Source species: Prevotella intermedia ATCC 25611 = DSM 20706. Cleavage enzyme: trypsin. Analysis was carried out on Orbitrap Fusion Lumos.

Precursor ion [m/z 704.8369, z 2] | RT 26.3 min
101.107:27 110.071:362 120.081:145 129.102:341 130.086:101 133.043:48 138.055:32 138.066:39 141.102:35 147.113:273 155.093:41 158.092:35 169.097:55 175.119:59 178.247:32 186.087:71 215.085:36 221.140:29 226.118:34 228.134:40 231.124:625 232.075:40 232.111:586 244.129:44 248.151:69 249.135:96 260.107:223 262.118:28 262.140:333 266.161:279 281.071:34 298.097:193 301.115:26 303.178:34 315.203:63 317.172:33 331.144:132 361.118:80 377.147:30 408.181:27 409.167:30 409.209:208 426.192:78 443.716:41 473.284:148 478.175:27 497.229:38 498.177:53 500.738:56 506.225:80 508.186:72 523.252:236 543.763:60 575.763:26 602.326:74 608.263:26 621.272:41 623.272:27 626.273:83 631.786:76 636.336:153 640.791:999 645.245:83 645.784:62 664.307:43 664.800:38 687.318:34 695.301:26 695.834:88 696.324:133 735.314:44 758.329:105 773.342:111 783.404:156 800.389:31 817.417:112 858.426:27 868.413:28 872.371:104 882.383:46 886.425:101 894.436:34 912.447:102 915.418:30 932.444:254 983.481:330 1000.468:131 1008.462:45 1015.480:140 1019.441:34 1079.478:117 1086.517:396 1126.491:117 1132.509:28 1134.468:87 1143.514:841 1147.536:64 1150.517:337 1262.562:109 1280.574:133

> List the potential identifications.
KHC[+57.0215]AEFLNFDK, probability 0.99

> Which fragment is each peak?
147.113 -> y1 +K; 262.140 -> y2 +D; 409.209 -> y3 +F; 523.252 -> y4 +N; 636.336 -> y5 +L; 783.404 -> y6 +F; 912.447 -> y7 +E; 983.481 -> y8 +A; 1143.514 -> y9 +C[+57.0215]; 1280.574 -> y10 +H; 640.791 -> y10^2+; 266.161 -> b2 +KH; 426.192 -> b3 +C[+57.0215]; 497.229 -> b4 +A; 626.273 -> b5 +E; 773.342 -> b6 +F; 886.425 -> b7 +L; 443.716 -> b7^2+; 1000.468 -> b8 +N; 500.738 -> b8^2+; 1147.536 -> b9 +F; 1262.562 -> b10 +D; 631.786 -> b10^2+; 129.102 -> y1-H2O; 130.086 -> y1-NH3; 244.129 -> y2-H2O; 506.225 -> y4-NH3; 894.436 -> y7-H2O; 1126.491 -> y9-NH3; 248.151 -> b2-H2O; 249.135 -> b2-NH3; 408.181 -> b3-H2O; 409.167 -> b3-NH3; 608.263 -> b5-H2O; 868.413 -> b7-H2O; 623.272 -> b10-NH3^2+; 101.107 -> a1; 858.426 -> a7; 695.834 -> prec-H2O^2+; 696.324 -> prec-NH3^2+; 228.134 -> int LN; 232.075 -> int C[+57.0215]A; 262.118 -> int NF; 298.097 -> int HC[+57.0215]; 361.118 -> int C[+57.0215]AE; 377.147 -> int NFD; 498.177 -> int HC[+57.0215]AE; 508.186 -> int C[+57.0215]AEF; 110.071 -> imm(H); 120.081 -> imm(F); 133.043 -> imm(C(cam))

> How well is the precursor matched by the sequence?
Against the calculated m/z of 704.8375, the error is -0.9 ppm.